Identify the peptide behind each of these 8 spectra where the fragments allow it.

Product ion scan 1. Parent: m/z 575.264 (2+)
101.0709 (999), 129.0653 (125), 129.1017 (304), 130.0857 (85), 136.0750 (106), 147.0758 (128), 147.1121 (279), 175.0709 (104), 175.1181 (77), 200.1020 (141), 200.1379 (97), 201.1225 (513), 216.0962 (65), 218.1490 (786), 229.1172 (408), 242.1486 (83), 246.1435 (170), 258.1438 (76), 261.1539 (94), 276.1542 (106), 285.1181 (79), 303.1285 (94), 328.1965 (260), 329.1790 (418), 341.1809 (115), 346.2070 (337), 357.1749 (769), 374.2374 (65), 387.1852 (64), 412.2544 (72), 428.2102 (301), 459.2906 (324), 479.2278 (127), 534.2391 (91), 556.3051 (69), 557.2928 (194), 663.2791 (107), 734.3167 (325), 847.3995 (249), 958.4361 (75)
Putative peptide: SSQLAEEEEK
Est. probability: 90%
Modified residues: none | Source protein: Myosin-10 (MYH10, P35580) | Position in protein: 1012-1021 | Order not fixed by the main ion series: none
Fragment annotation: 101.0709 (immonium Q); 129.1017 (y1-H2O); 130.0857 (y1-NH3); 147.0758 (a2); 147.1121 (y1); 175.0709 (b2); 258.1438 (y2-H2O); 276.1542 (y2); 285.1181 (b3-H2O); 303.1285 (b3); 329.1790 (int. SQL); 387.1852 (y3-H2O); 479.2278 (y8-H2O(2+)); 534.2391 (y4); 663.2791 (y5); 734.3167 (y6); 847.3995 (y7); 958.4361 (y8-NH3)

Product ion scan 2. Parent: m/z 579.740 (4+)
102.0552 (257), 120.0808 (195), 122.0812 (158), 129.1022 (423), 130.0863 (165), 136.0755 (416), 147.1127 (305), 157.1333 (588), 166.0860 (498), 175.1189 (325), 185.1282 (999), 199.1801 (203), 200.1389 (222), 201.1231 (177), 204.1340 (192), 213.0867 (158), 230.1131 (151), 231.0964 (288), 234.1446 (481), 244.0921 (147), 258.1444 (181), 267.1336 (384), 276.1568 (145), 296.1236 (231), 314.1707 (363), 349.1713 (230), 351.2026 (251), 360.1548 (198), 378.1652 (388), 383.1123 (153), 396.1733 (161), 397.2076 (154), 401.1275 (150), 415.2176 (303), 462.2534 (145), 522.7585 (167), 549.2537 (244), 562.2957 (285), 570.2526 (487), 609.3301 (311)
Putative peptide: DDIIENAPTTHTEEYSGEEK with a calcium ion in place of two protons (+37.947 Da) (unlocalised)
Est. probability: 40%
Fragment annotation: 102.0552 (immonium E); 129.1022 (y1-H2O); 130.0863 (y1-NH3); 136.0755 (immonium Y); 147.1127 (y1); 258.1444 (y2-H2O); 276.1568 (y2); 549.2537 (y5)

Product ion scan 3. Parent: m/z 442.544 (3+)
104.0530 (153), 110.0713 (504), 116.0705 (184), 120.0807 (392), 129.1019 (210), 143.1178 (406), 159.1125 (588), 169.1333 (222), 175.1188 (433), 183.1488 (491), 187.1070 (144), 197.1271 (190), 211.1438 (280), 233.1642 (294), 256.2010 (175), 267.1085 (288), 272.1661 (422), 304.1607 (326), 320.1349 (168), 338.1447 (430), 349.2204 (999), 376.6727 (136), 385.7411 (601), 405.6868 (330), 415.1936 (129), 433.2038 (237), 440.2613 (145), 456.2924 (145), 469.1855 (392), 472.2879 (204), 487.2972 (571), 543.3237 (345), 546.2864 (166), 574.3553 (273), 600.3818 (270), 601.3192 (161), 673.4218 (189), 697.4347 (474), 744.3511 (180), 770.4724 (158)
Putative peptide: HEAMITD[-18.0106]LEER
Est. probability: 50%
Lower-ranked matches: HEAMIT[-18.0106]DLEER [40%]
These differ only in where the modification sits.
Source protein: Myosin-9 (MYH9, P35579) | Position in protein: 1025-1035
Fragment annotation for the leading candidate: 104.0530 (immonium M); 110.0713 (immonium H); 175.1188 (y1); 267.1085 (b2); 304.1607 (y2); 320.1349 (b3-H2O); 338.1447 (b3); 415.1936 (y3-H2O); 433.2038 (y3); 469.1855 (b4); 546.2864 (y4); 744.3511 (y6)

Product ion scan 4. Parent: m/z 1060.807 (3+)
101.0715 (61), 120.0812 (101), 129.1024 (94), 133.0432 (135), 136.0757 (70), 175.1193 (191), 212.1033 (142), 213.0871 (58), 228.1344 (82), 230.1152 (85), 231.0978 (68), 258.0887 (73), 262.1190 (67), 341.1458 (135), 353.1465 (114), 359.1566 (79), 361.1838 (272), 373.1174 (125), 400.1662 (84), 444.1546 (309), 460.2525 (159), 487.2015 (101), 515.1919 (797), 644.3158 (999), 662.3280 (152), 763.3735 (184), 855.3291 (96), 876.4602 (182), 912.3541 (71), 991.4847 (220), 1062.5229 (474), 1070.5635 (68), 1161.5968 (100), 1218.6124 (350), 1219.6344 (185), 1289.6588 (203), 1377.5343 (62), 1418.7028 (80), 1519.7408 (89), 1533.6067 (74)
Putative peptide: DPC[+57.0215]AAPNEGFC[+57.0215]SAGVQTEAGVADLTW[+15.9949]VGER
Est. probability: 90%
Modified residues: carbamidomethylation on C3, carbamidomethylation on C11 and oxidation on W26 | Source protein: Methylosome protein WDR77 (WDR77, Q9BQA1) | Position in protein: 63-92 | Order not fixed by the main ion series: D1-P2, P6-E8, F10-A13, G14-V15, G28-E29
Fragment annotation: 101.0715 (immonium Q); 120.0812 (immonium F); 133.0432 (immonium C(cam)); 175.1193 (y1); 212.1033 (int. PN); 213.0871 (b2); 228.1344 (int. VQ); 230.1152 (int. QT); 231.0978 (int. TE); 258.0887 (int. PC[+57.0215]); 341.1458 (int. PNE); 359.1566 (int. QTE); 361.1838 (y3); 373.1174 (b3); 400.1662 (int. PC[+57.0215]AA); 444.1546 (b4); 460.2525 (y4); 487.2015 (a5); 515.1919 (b5); 644.3158 (y5-H2O); 662.3280 (y5); 763.3735 (y6); 855.3291 (b8); 876.4602 (y7); 912.3541 (b9); 991.4847 (y8); 1062.5229 (y9); 1161.5968 (y10); 1218.6124 (y11); 1289.6588 (y12); 1377.5343 (b13); 1418.7028 (y13); 1519.7408 (y14); 1533.6067 (b15)

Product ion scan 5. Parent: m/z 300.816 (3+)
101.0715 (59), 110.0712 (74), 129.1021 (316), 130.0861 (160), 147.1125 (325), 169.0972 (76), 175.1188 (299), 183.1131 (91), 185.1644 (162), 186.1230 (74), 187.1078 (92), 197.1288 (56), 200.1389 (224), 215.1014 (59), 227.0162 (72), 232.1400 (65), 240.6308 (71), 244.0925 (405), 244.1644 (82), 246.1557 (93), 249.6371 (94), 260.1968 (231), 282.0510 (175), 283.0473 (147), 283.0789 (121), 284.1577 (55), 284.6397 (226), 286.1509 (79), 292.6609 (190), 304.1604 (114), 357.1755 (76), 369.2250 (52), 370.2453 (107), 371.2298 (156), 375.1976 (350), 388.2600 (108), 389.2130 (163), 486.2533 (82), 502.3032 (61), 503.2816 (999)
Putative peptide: unidentified

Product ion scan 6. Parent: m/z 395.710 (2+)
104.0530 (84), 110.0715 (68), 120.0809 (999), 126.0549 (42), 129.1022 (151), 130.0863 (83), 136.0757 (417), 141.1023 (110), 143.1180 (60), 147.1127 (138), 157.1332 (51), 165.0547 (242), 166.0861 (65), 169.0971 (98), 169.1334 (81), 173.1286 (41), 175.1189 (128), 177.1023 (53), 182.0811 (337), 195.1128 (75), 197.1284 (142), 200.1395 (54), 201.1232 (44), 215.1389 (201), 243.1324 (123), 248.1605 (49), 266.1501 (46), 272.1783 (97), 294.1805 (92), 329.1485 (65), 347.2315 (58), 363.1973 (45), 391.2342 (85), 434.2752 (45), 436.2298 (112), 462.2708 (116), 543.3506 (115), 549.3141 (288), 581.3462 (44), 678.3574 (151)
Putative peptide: APPPVFY
Est. probability: 95%
Modified residues: none | Source protein: Drebrin (DBN1, Q16643) | Position in protein: 616-622 | Order not fixed by the main ion series: A1-P2, P4-V5
Fragment annotation: 120.0809 (immonium F); 136.0757 (immonium Y); 141.1023 (a2); 169.0971 (b2); 169.1334 (int. PV-CO); 182.0811 (y1); 195.1128 (int. PP); 197.1284 (int. PV); 266.1501 (b3); 294.1805 (int. PPV); 329.1485 (y2); 391.2342 (int. PPPV); 434.2752 (a5); 462.2708 (b5)

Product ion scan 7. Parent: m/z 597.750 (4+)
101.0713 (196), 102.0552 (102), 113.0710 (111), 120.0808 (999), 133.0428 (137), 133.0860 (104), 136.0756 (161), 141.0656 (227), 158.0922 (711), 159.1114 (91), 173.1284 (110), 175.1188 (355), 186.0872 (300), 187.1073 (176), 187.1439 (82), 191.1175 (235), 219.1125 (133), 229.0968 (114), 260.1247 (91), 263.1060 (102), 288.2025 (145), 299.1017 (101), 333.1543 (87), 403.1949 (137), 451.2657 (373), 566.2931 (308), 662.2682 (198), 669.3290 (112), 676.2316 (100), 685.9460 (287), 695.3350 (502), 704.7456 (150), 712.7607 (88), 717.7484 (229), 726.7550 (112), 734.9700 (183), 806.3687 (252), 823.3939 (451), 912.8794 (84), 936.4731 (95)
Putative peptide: NAFAC[+57.0215]FDEEATGTIQEDYLR with a calcium ion in place of two protons (+37.947 Da) (unlocalised)
Est. probability: 90%
Fragment annotation: 101.0713 (immonium Q); 102.0552 (immonium E); 120.0808 (immonium F); 133.0428 (immonium C(cam)); 136.0756 (immonium Y); 158.0922 (a2); 175.1188 (y1); 186.0872 (b2); 191.1175 (int. AF-CO); 219.1125 (int. AF); 260.1247 (int. TGT); 288.2025 (y2); 333.1543 (b3); 403.1949 (y6-H2O(2+)); 451.2657 (y3); 566.2931 (y4); 695.3350 (y5); 806.3687 (y6-NH3); 823.3939 (y6); 912.8794 (y15(2+)); 936.4731 (y7)

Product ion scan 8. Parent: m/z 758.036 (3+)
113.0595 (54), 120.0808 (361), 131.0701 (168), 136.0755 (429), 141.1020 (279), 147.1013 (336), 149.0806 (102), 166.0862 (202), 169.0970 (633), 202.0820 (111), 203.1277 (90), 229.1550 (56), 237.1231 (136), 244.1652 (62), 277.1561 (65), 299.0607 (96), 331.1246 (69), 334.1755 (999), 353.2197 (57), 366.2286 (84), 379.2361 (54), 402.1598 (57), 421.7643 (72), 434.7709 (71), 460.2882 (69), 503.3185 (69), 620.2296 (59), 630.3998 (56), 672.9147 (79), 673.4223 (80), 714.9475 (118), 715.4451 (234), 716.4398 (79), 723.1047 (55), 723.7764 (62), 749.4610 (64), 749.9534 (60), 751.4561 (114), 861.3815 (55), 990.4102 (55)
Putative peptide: NSEAAM[+15.9949]LQELNFGAYLGLPAF
Est. probability: 90%
Modified residues: oxidation on M6 | Source protein: Protein arginine N-methyltransferase 5 (PRMT5, O14744) | Position in protein: 102-122 | Order not fixed by the main ion series: N1-S2, A5-M6, L7-Q8, L10-L18
Fragment annotation: 120.0808 (immonium F); 136.0755 (immonium Y); 141.1020 (int. PA-CO); 166.0862 (y1); 169.0970 (int. PA); 202.0820 (b2); 237.1231 (y2); 277.1561 (int. YL); 331.1246 (b3); 334.1755 (y3); 402.1598 (b4); 620.2296 (b6); 861.3815 (b8); 990.4102 (b9)

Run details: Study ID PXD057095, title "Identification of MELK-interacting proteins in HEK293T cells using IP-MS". Species of origin: Homo sapiens. Conditions of this sample: strain: HEK293T; material: cell lysate; extract: anti-FLAG immunoprecipitate, 3×FLAG peptide eluate; time: 48 h after transfection. Peptides were generated by digestion with trypsin. Data were collected with HCD fragmentation on Q Exactive HF.